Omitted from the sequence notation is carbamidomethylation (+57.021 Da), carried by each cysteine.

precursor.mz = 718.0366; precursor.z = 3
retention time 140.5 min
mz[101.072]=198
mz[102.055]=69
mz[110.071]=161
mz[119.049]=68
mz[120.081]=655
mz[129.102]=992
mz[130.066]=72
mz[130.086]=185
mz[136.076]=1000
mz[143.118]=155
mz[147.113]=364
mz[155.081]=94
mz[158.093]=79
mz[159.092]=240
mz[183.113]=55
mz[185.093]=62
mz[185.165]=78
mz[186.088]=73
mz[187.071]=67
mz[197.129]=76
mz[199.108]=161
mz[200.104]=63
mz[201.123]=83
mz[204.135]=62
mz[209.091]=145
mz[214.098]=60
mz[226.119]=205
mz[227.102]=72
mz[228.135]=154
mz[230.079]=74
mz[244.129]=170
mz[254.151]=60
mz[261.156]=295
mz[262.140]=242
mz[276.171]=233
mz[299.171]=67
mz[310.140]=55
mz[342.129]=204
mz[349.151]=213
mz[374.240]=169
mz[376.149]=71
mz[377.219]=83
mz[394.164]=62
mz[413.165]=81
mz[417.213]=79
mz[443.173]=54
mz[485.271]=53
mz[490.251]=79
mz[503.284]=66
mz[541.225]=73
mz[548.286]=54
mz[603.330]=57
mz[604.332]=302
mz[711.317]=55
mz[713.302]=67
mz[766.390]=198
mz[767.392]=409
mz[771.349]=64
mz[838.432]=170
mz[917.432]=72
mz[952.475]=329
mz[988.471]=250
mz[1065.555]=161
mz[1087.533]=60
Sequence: FKTPEDAQAVINAYTEINK (high, 99%)
Molecular formula: C96H150N24O32
Precursor mass error: +1.5 ppm
Share of listed intensity explained: 75%
Backbone bonds with an ion: 13 of 18
Source protein: La-related protein 7 (LARP7, Q4G0J3)
Species: Homo sapiens
Residues the ladder does not order: F1-K2, P4-Q8
Annotation:
mz[101.072]=198 imm(Q)
mz[102.055]=69 imm(E)
mz[110.071]=161 ?
mz[119.049]=68 ?
mz[120.081]=655 imm(F)
mz[129.102]=992 y1-H2O
mz[130.066]=72 ?
mz[130.086]=185 y1-NH3
mz[136.076]=1000 imm(Y)
mz[143.118]=155 ?
mz[147.113]=364 y1
mz[155.081]=94 ?
mz[158.093]=79 internal-NA-CO
mz[159.092]=240 ?
mz[183.113]=55 ?
mz[185.093]=62 ?
mz[185.165]=78 ?
mz[186.088]=73 internal-NA
mz[187.071]=67 internal-DA
mz[197.129]=76 ?
mz[199.108]=161 internal-TP
mz[200.104]=63 internal-AQ
mz[201.123]=83 ?
mz[204.135]=62 ?
mz[209.091]=145 internal-PE-H2O
mz[214.098]=60 ?
mz[226.119]=205 ?
mz[227.102]=72 internal-PE
mz[228.135]=154 internal-IN
mz[230.079]=74 ?
mz[244.129]=170 y2-NH3
mz[254.151]=60 ?
mz[261.156]=295 y2
mz[262.140]=242 ?
mz[276.171]=233 b2
mz[299.171]=67 internal-QAV
mz[310.140]=55 ?
mz[342.129]=204 internal-PED
mz[349.151]=213 internal-NAY
mz[374.240]=169 y3
mz[376.149]=71 internal-YTE-H2O
mz[377.219]=83 b3
mz[394.164]=62 internal-YTE
mz[413.165]=81 internal-PEDA
mz[417.213]=79 ?
mz[443.173]=54 ?
mz[485.271]=53 y4-H2O
mz[490.251]=79 ?
mz[503.284]=66 y4
mz[541.225]=73 internal-PEDAQ
mz[548.286]=54 ?
mz[603.330]=57 ?
mz[604.332]=302 y5
mz[711.317]=55 ?
mz[713.302]=67 ?
mz[766.390]=198 ?
mz[767.392]=409 y6
mz[771.349]=64 ?
mz[838.432]=170 y7
mz[917.432]=72 b8
mz[952.475]=329 y8
mz[988.471]=250 b9
mz[1065.555]=161 y9
mz[1087.533]=60 b10

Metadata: The sample analysed here came from Homo sapiens. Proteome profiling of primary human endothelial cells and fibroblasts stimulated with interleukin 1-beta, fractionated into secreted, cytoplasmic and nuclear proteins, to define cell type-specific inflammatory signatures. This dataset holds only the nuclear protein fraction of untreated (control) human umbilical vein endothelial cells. Experimental condition: strain: primary human umbilical vein endothelial cells (HUVEC); material: cells; extract: nuclear protein fraction; treatment: untreated control; method: Q Exactive, data-dependent label-free. Protein digestion was performed with trypsin. MS/MS fragmentation: HCD.